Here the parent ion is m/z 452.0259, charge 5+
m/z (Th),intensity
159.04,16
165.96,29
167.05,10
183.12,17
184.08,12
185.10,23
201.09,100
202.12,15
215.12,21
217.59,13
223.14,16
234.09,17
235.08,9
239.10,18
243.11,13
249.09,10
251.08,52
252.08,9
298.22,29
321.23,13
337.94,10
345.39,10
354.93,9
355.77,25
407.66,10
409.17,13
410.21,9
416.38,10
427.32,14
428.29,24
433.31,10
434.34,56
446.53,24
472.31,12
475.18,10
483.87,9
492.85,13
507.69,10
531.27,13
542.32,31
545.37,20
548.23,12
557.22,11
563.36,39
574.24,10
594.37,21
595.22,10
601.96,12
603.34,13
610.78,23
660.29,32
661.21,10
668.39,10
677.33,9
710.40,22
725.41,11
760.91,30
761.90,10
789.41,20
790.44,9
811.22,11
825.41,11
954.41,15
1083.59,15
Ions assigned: y2 +R(+10)K(+8) (321.23) | y3 +L (434.34) | y4 +E (563.36) | y5 +F (710.40) | y6 +D (825.41) | y7 +E (954.41) | y8 +E (1083.59) | y8²⁺ (542.32) | y9²⁺ +H (610.78) | y10²⁺ +D (668.39) | y11²⁺ +N (725.41) | y12²⁺ +A (760.91) | y3-H2O (416.38) | y4-H2O (545.37) | b8-H2O (789.41) | a2 (201.09) | b8-H2O 13C (790.44)
Interpretation: DLIHTGVANDHEEDFELR(+10)K(+8)
Probability correct: 0.99
Modified residues: a heavy SILAC label on R18 and a heavy SILAC label on K19
Formula: C84[13C]12H148N22[15N]6O34
Precursor error: -0.3 ppm
Share of listed intensity explained: 38%
Bonds covered: 11 of 18
Species: Homo sapiens
Measured neutral mass: 2255.093 Da

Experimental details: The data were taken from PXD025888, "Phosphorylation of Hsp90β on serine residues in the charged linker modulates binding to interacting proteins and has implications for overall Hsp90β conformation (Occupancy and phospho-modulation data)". The specimen is from Homo sapiens. The peptides were measured on Orbitrap Fusion. Low-resolution MS/MS; allow 0.5 m/z on fragment masses.